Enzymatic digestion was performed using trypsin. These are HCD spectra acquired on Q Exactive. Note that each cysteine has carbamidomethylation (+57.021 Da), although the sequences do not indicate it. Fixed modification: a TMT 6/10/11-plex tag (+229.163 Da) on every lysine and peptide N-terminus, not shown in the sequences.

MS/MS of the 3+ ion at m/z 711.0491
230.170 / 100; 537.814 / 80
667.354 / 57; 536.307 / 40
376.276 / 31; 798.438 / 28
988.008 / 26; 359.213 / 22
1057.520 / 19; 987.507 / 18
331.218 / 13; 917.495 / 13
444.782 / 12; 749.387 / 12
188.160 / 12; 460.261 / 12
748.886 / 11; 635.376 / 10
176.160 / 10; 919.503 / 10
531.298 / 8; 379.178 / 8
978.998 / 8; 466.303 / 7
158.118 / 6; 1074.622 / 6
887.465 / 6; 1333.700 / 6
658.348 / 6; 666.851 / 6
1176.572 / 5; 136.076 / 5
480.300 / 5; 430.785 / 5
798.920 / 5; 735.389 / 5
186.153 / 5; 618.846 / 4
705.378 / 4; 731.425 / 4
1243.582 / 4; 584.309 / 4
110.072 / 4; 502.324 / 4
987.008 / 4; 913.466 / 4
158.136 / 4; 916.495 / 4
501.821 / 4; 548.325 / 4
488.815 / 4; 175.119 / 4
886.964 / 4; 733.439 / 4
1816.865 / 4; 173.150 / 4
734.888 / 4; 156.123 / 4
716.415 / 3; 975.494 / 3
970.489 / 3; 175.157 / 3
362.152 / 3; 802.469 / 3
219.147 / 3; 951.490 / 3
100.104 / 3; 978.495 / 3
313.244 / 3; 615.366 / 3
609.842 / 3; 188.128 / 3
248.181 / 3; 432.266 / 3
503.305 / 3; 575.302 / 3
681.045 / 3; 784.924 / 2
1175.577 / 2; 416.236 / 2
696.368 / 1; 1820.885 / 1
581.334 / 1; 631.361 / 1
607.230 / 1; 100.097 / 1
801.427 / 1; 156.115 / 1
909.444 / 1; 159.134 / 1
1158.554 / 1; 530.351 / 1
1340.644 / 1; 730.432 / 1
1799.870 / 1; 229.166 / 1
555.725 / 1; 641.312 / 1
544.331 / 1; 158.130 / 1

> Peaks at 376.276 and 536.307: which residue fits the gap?
The peaks are 160.031 apart, matching cysteine (C) with carbamidomethylation with residue mass 160.031.

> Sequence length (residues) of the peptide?
The peptide is 13 residues long.

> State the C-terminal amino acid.
Residue: lysine (K).

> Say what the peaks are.
- 376.276: y_1 +K
- 536.307: y_2 +C
- 635.376: y_3 +V
- 798.438: y_4 +Y
- 913.466: y_5 +D
- 970.489: y_6 +G
- 1057.520: y_7 +S
- 1243.582: y_9 +AD
- 886.964: y_12(2+) +TAK
- 359.213: b_1 +E
- 460.261: b_2 +T
- 531.298: b_3 +A
- 444.782: b_4(2+) +K
- 480.300: b_5(2+) +A
- 1074.622: b_6 +D
- 537.814: b_6(2+)
- 581.334: b_7(2+) +S
- 609.842: b_8(2+) +G
- 1333.700: b_9 +D
- 667.354: b_9(2+)
- 748.886: b_10(2+) +Y
- 658.348: b_9-H2O(2+)
- 331.218: a_1
- 432.266: a_2
- 503.305: a_3
- 705.378: precursor-NH3(3+)
- 530.351: int. TAK
- 544.331: int. KAD
- 615.366: int. AKAD
- 631.361: int. KADS
- 136.076: Imm-Y
- 230.170: cleaved tag
- 749.387: b_10(2+) isotope
- 887.465: y_12(2+) isotope

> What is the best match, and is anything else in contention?
ETAKADSGDYVCK, probability 0.99